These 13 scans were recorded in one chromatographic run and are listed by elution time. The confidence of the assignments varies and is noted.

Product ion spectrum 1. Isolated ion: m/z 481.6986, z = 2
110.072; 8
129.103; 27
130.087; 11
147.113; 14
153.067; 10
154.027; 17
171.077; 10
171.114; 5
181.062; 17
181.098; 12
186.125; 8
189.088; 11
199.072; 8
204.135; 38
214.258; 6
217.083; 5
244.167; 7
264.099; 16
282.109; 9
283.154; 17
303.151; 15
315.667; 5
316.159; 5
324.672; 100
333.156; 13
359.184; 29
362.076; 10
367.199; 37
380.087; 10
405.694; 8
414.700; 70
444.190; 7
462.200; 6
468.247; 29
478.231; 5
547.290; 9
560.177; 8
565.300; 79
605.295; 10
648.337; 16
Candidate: EST(+79.97)PTYGK
Estimated confidence: 95%
Other candidates: none
Peak identities:
| m/z | ion |
|---|---|
| 129.10 | y1-H2O |
| 130.09 | y1-NH3 |
| 147.11 | y1 |
| 186.13 | y2-H2O |
| 189.09 | a2 |
| 199.07 | b2-H2O |
| 204.14 | y2 |
| 217.08 | b2 |
| 283.15 | y5++ |
| 324.67 | y6-H3PO4++ |
| 367.20 | y3 |
| 380.09 | b3-H2O |
| 468.25 | y4 |
| 547.29 | y5-H2O |
| 565.30 | y5 |
| 648.34 | y6-H3PO4 |

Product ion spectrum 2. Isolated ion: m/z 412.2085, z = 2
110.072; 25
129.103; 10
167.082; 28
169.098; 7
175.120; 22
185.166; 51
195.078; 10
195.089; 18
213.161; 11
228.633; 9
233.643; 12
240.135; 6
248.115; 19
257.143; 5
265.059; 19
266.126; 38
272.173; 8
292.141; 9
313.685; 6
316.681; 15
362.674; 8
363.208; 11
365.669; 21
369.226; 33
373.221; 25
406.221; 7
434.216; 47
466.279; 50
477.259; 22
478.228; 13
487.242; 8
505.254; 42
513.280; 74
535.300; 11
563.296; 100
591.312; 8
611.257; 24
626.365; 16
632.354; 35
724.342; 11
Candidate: VLGT(+79.97)PTR
Estimated confidence: 99%
Other candidates: none
Peak identities:
| m/z | ion |
|---|---|
| 175.12 | y1 |
| 185.17 | a2 |
| 213.16 | b2 |
| 228.63 | y4-H3PO4++ |
| 257.14 | y5-H3PO4++ |
| 313.69 | y6-H3PO4++ |
| 362.67 | y6++ |
| 373.22 | y3 |
| 513.28 | y5-H3PO4 |
| 611.26 | y5 |
| 626.37 | y6-H3PO4 |
| 724.34 | y6 |

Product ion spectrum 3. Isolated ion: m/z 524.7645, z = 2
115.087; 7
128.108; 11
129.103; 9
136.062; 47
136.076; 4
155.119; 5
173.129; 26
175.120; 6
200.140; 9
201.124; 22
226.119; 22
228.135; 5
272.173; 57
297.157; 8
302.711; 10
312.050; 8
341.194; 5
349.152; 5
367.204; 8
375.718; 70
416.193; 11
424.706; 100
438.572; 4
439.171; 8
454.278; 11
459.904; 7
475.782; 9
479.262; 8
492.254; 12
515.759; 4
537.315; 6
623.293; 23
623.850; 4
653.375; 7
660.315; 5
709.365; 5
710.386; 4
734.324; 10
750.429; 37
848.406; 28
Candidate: VTPQAIS(+79.97)PR
Estimated confidence: 99%
Other candidates: none
Peak identities:
| m/z | ion |
|---|---|
| 173.13 | a2 |
| 175.12 | y1 |
| 201.12 | b2 |
| 226.12 | int(PQ) |
| 272.17 | y2 |
| 297.16 | int(PQA) |
| 341.19 | y3-H3PO4 |
| 375.72 | y7-H3PO4++ |
| 416.19 | y7-NH3++ |
| 424.71 | y7++ |
| 439.17 | y3 |
| 454.28 | y4-H3PO4 |
| 479.26 | b5-H2O |
| 515.76 | p-H2O++ |
| 623.29 | y5 |
| 653.38 | y6-H3PO4 |
| 734.32 | y6-NH3 |
| 750.43 | y7-H3PO4 |
| 848.41 | y7 |

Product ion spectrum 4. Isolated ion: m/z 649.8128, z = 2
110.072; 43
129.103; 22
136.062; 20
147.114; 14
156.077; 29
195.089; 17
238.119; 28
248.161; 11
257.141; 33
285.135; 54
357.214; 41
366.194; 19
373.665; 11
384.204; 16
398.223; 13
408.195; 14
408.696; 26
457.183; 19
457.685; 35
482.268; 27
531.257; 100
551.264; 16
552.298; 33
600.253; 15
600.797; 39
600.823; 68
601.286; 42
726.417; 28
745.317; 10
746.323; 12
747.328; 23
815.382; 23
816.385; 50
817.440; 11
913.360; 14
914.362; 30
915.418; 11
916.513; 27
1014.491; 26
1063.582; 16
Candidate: HFVALS(+79.97)TNTTK
Estimated confidence: 55%
Other candidates: HFVALSTNT(+79.97)TK, 25%; HFVALST(+79.97)NTTK, 15%
Peak identities under the best match:
| m/z | ion |
|---|---|
| 110.07 | immonium H |
| 129.10 | y1-H2O |
| 147.11 | y1 |
| 248.16 | y2 |
| 257.14 | a2 |
| 285.14 | b2 |
| 366.19 | b3-H2O |
| 384.20 | b3 |
| 600.82 | p-H3PO4++ |
| 817.44 | y8-H3PO4 |
| 915.42 | y8 |
| 916.51 | y9-H3PO4 |
| 1014.49 | y9 |
| 1063.58 | y10-H3PO4 |

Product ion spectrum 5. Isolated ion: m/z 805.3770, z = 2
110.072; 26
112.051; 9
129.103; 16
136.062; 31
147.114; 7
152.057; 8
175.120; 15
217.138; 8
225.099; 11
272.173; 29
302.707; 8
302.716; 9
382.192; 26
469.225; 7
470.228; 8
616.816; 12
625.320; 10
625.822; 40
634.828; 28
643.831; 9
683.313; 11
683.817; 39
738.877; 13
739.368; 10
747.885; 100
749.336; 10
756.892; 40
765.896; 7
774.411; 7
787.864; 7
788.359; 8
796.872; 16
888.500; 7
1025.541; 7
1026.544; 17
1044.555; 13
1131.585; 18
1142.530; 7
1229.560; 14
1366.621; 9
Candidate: LMHSS(+79.97)SLTNSSIPR
Estimated confidence: 50%
Other candidates: LMHSSS(+79.97)LTNSSIPR, 35%
Peak identities under the best match:
| m/z | ion |
|---|---|
| 110.07 | immonium H |
| 175.12 | y1 |
| 217.14 | a2 |
| 272.17 | y2 |
| 382.19 | b3 |
| 469.23 | b4 |
| 683.31 | y12++ |
| 774.41 | y7 |

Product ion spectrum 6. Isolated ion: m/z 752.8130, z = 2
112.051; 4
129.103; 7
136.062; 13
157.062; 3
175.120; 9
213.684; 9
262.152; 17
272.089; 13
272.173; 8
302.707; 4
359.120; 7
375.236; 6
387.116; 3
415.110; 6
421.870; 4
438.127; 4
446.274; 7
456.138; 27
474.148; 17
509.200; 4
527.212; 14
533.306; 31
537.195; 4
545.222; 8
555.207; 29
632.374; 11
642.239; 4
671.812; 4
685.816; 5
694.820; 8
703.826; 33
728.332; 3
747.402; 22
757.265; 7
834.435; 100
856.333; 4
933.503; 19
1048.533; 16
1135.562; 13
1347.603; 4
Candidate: SS(+79.97)DSDVSDVSAISR
Estimated confidence: 65%
Other candidates: S(+79.97)SDSDVSDVSAISR, 35%
Peak identities under the best match:
| m/z | ion |
|---|---|
| 157.06 | b2-H3PO4 |
| 175.12 | y1 |
| 262.15 | y2 |
| 272.09 | b3-H3PO4 |
| 359.12 | b4-H3PO4 |
| 375.24 | y3 |
| 446.27 | y4 |
| 474.15 | b5-H3PO4 |
| 533.31 | y5 |
| 632.37 | y6 |
| 703.83 | p-H3PO4++ |
| 747.40 | y7 |
| 834.44 | y8 |
| 933.50 | y9 |
| 1048.53 | y10 |
| 1135.56 | y11 |

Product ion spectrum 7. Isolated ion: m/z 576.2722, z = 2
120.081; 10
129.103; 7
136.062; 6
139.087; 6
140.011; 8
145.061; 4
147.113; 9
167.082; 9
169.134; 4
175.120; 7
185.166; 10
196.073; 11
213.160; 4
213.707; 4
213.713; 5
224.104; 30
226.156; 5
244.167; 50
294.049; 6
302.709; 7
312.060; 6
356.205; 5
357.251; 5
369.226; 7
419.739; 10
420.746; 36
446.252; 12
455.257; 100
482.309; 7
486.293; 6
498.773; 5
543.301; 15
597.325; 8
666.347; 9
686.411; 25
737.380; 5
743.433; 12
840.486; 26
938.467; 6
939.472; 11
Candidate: GSS(+79.97)PGSLEIPK
Estimated confidence: 99%
Other candidates: none
Peak identities:
| m/z | ion |
|---|---|
| 129.10 | y1-H2O |
| 145.06 | b2 |
| 147.11 | y1 |
| 226.16 | y2-H2O |
| 244.17 | y2 |
| 294.05 | b3-H2O |
| 312.06 | b3 |
| 357.25 | y3 |
| 420.75 | y8++ |
| 455.26 | y9-H3PO4++ |
| 486.29 | y4 |
| 498.77 | y10-H3PO4++ |
| 597.33 | int(PGSLEI) |
| 686.41 | y6 |
| 743.43 | y7 |
| 840.49 | y8 |

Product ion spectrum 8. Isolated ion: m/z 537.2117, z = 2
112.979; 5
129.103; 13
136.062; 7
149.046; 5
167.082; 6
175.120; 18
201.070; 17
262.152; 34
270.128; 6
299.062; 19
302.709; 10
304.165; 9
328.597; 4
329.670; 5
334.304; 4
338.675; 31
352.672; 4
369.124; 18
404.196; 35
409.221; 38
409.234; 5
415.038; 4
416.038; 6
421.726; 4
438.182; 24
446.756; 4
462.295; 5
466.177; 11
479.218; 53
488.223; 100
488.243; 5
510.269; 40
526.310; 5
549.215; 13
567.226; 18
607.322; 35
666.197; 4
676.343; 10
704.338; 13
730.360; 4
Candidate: (-17.03)-QGMS(+79.97)PTFSR
Estimated confidence: 99%
Other candidates: none
Peak identities:
| m/z | ion |
|---|---|
| 175.12 | y1 |
| 262.15 | y2 |
| 304.17 | y5++ |
| 338.68 | y6-H3PO4++ |
| 369.12 | b4-H3PO4 |
| 404.20 | y7-H3PO4++ |
| 409.22 | y3 |
| 466.18 | b5-H3PO4 |
| 488.22 | p-H3PO4++ |
| 510.27 | y4 |
| 567.23 | b6-H3PO4 |
| 607.32 | y5 |
| 676.34 | y6-H3PO4 |

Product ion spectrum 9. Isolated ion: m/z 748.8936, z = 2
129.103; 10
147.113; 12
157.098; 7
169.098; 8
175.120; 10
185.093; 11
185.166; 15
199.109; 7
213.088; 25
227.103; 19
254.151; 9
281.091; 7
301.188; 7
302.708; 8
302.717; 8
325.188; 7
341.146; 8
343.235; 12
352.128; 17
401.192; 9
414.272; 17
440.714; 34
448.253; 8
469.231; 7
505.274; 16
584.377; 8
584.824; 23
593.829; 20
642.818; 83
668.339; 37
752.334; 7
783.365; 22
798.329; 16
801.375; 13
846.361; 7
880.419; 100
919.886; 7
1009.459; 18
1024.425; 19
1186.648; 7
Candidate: LVPSSS(+79.97)YVAVAPVK
Estimated confidence: 40%
Other candidates: LVPSS(+79.97)SYVAVAPVK, 30%; LVPS(+79.97)SSYVAVAPVK, 20%
Peak identities under the best match:
| m/z | ion |
|---|---|
| 129.10 | y1-H2O |
| 147.11 | y1 |
| 185.17 | a2 |
| 343.24 | y3 |
| 414.27 | y4 |
| 584.38 | y6 |
| 593.83 | y12-H3PO4++ |
| 642.82 | y12++ |
| 1186.65 | y12-H3PO4 |

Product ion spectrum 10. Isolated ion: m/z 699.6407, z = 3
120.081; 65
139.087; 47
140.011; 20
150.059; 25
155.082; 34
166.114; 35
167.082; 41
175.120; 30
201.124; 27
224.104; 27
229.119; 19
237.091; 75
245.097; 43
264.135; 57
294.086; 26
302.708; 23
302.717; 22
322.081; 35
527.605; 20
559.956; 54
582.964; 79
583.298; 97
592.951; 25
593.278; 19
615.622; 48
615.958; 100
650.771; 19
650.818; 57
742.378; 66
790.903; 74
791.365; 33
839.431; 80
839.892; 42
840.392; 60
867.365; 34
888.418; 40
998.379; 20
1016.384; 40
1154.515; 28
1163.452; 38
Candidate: GPS(+79.97)PPLNGNILSC(+57.02)S(+79.97)PDRR
Estimated confidence: 70%
Other candidates: GPS(+79.97)PPLNGNILS(+79.97)C(+57.02)SPDRR, 20%
Peak identities under the best match:
| m/z | ion |
|---|---|
| 155.08 | b2 |
| 166.11 | y2++ |
| 175.12 | y1 |
| 224.10 | b3-H3PO4 |
| 294.09 | a3 |
| 322.08 | b3 |
| 742.38 | y13-H3PO4++ |
| 790.90 | y14-H3PO4++ |
| 791.37 | y13++ |
| 839.43 | y15-H3PO4++ |
| 839.89 | y14++ |
| 840.39 | y14++ iso1 |
| 888.42 | y15++ |

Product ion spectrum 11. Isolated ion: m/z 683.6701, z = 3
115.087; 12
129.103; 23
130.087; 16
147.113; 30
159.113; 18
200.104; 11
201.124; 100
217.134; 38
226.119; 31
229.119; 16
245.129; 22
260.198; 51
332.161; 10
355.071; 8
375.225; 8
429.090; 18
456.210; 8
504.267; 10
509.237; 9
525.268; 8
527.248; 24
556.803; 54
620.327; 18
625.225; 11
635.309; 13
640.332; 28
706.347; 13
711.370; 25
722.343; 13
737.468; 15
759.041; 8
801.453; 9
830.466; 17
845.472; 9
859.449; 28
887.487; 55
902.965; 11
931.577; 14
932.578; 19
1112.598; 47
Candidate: S(+79.97)VSEAALAQPQGPLGTDSLK
Estimated confidence: 65%
Other candidates: SVS(+79.97)EAALAQPQGPLGTDSLK, 35%
Peak identities under the best match:
| m/z | ion |
|---|---|
| 129.10 | y1-H2O |
| 130.09 | y1-NH3 |
| 147.11 | y1 |
| 200.10 | int(AQ) |
| 201.12 | int(SL) |
| 226.12 | int(QP) |
| 260.20 | y2 |
| 456.21 | b5-H3PO4 |
| 527.25 | b6-H3PO4 |
| 556.80 | y11++ |
| 620.33 | y6 |
| 625.23 | b6 |
| 640.33 | b7-H3PO4 |
| 711.37 | b8-H3PO4 |
| 830.47 | y8 |
| 887.49 | y9 |
| 1112.60 | y11 |

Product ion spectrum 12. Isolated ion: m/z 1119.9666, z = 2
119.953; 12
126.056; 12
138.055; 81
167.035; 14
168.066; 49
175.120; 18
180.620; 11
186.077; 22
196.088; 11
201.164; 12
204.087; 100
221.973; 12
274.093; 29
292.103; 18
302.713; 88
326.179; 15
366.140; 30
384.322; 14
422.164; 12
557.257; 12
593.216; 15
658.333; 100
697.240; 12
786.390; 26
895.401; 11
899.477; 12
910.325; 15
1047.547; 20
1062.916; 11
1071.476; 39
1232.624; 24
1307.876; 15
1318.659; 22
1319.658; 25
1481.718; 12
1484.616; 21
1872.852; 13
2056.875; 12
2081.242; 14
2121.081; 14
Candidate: LSDC(+57.02)S(+79.97)DYSGQFLQPEAWR
Estimated confidence: 60%
Other candidates: LS(+79.97)DC(+57.02)SDYSGQFLQPEAWR, 30%
Peak identities under the best match:
| m/z | ion |
|---|---|
| 175.12 | y1 |
| 658.33 | y5 |
| 786.39 | y6 |
| 899.48 | y7 |
| 910.33 | b8-H3PO4 |
| 1318.66 | y11 |
| 1319.66 | y11 iso1 |
| 1481.72 | y12 |

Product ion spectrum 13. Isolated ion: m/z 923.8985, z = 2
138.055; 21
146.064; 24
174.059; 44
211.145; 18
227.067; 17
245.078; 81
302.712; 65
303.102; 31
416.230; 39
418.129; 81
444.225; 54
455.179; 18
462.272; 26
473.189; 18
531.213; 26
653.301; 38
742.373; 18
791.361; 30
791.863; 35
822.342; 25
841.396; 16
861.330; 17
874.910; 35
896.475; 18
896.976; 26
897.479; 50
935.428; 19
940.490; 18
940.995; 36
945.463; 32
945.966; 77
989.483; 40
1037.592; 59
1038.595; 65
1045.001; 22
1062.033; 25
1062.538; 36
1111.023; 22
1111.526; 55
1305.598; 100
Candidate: GFGS(+79.97)LPC(+57.02)ILNAC(+57.02)SGDAK
Estimated confidence: 60%
Other candidates: none
Peak identities:
| m/z | ion |
|---|---|
| 444.23 | b5-H3PO4 |
| 653.30 | y12++ |
| 822.34 | y8 |
| 874.91 | p-H3PO4++ |
| 935.43 | y9 |
| 1305.60 | y12 |

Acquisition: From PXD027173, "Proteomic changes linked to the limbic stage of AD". This one is from Homo sapiens. The sample: material: brain tissue, perirhinal cortex; clinical group: Alzheimer's disease (Braak stage III-IV); extract: Fe(III)-IMAC phosphopeptide enrichment. Digestion was done with trypsin. Run on Q Exactive HF, fragmented with HCD.